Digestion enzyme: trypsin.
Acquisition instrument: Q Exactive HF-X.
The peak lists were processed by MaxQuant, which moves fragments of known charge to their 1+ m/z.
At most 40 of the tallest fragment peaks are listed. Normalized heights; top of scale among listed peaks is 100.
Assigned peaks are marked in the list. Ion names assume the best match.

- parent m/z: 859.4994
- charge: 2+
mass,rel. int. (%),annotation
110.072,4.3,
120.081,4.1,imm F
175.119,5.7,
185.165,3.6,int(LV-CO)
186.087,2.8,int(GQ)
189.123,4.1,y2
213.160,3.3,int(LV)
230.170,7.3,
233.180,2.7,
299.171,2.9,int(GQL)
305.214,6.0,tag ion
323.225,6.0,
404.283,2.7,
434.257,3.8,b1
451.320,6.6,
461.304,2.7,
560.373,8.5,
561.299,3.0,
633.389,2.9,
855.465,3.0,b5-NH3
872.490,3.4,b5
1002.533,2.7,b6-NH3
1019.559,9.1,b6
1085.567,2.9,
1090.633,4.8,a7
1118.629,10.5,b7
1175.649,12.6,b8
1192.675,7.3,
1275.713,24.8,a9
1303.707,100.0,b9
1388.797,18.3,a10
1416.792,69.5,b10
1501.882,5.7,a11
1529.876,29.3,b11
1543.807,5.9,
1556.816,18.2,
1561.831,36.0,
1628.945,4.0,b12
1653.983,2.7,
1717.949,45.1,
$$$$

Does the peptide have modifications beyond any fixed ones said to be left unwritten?
Yes, the peptide carries a TMTpro tag on the N-terminus.

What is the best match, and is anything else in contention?
[TMTpro]-ERNPAFVGQLLVA
Assignment confidence: 99%
Competing matches: n/a

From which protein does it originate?
D-ribitol-5-phosphate cytidylyltransferase (ISPD, A0A9F2WK17), residues 420 to 432.

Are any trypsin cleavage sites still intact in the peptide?
No cut occurred after R2, so the count is 1.

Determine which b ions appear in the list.
b1, b5, b6, b7, b8, b9, b10, b11 and b12.